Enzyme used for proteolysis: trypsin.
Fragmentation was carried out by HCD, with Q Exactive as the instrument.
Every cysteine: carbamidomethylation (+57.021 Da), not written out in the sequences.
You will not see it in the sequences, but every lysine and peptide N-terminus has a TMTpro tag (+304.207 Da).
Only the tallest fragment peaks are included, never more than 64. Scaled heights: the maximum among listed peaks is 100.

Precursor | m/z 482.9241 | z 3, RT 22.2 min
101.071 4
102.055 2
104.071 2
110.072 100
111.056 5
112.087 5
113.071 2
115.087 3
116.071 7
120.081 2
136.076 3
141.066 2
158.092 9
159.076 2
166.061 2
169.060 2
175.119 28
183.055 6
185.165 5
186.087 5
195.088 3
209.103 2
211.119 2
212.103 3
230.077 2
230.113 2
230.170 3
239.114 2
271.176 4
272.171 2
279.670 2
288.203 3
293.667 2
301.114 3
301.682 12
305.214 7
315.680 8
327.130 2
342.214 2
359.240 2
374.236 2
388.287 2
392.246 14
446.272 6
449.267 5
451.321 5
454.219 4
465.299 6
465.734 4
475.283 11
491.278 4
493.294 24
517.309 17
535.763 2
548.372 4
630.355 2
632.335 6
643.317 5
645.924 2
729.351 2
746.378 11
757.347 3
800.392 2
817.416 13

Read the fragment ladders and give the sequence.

Since the precursor at m/z 482.9241 has charge 3+, its neutral mass is 1445.750 Da.

From a start of water plus a proton (19.018), the y ions read from the C-terminal end:
y1 175.119: +156.101 = R
y2 288.203: +113.084 = L/I
y3 359.240: +71.037 = A
y4 446.272: +87.032 = S
y5 517.309: +71.037 = A
y6 632.335: +115.026 = D
y7 746.378: +114.043 = N
y8 817.416: +71.038 = A
Last y ion to MH+: 629.34 = an unread stretch

The b series goes from the N-terminus, and its starting value is a proton (1.007):
b1 392.246: +391.239 = S with the terminal +304.21
b2 493.294: +101.048 = T
b3 630.355: +137.061 = H

The peptide that matches is STHANDASALR, with a calculated mass of 1445.755 Da. The mass differences alone cannot distinguish L from I.

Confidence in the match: very high, 99%
Matched peaks: imm(H) (110.07), imm(R-NH3) (112.09), internal-AS-H2O (141.07), y1-NH3 (158.09), internal-AS (159.08), y1 (175.12), internal-AN (186.09), internal-HA (209.10), internal-TH-CO (211.12), internal-ASA-H2O (212.10), internal-ND (230.08), internal-ASA (230.11), internal-TH (239.11), y2-NH3 (271.18), y2 (288.20), internal-AND (301.11), cleaved tag (305.21), b3 2+ (315.68), y3-NH3 (342.21), y3 (359.24), b1 (392.25), y4 (446.27), a2 (465.30), b6 2+ (465.73), b2-H2O (475.28), b2 (493.29), y5 (517.31), b8-H2O 2+ (535.76), b3 (630.36), y6 (632.34), y7-NH3 (729.35), y7 (746.38), y8-NH3 (800.39), y8 (817.42)